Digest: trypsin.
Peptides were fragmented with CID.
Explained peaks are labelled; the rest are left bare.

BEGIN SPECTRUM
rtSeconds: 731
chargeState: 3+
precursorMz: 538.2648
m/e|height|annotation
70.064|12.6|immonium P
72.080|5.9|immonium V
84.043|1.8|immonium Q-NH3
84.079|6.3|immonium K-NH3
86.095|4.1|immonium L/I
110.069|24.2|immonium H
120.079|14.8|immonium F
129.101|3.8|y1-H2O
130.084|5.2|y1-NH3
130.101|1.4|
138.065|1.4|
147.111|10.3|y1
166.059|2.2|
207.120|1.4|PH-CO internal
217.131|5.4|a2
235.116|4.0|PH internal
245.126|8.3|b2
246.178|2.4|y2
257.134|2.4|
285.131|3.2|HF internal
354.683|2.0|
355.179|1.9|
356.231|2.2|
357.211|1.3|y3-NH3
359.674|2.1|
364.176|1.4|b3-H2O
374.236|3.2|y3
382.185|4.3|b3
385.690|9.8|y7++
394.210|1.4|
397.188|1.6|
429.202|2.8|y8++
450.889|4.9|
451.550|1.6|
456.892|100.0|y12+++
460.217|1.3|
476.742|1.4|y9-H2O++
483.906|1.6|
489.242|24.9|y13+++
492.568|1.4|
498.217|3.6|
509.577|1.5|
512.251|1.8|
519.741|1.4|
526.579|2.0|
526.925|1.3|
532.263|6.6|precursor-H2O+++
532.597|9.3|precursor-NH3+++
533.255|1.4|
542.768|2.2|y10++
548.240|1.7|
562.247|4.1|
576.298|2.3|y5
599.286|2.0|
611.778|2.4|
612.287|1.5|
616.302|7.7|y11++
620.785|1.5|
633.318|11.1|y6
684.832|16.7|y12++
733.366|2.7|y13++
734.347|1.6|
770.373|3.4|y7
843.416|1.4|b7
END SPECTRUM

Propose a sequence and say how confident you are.
FPHFNLSHGSDQVK
Conf.: 0.99
Not ruled out: nothing close